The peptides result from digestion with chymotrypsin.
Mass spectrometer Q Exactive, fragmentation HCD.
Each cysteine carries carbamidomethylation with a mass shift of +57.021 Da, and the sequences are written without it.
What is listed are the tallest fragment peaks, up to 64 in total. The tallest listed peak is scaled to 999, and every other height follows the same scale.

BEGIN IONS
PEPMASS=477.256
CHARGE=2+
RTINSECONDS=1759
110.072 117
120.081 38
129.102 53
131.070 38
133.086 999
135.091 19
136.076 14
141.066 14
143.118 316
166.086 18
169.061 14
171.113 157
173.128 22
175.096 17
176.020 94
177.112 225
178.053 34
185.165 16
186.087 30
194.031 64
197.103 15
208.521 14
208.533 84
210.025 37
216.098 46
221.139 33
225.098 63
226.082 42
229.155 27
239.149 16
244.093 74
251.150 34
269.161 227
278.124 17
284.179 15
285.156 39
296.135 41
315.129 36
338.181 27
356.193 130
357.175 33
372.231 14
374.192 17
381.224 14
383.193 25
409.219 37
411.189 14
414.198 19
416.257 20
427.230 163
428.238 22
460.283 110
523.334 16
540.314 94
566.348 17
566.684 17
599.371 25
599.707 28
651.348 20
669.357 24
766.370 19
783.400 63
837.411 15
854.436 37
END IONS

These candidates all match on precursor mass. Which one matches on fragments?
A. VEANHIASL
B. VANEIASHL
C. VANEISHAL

B.

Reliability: 0.99
Identified fragments:
110.072,H immonium
143.118,a2
171.113,b2
251.150,y2-18
269.161,y2
278.124,internal ASH-18
285.156,b3
296.135,internal ASH
315.129,internal ANE
338.181,y3-18
356.193,y3
357.175,internal NEI
409.219,y4-18
414.198,b4
427.230,y4
540.314,y5
651.348,y6-18
669.357,y6
766.370,y7-17
783.400,y7
837.411,y8-17
854.436,y8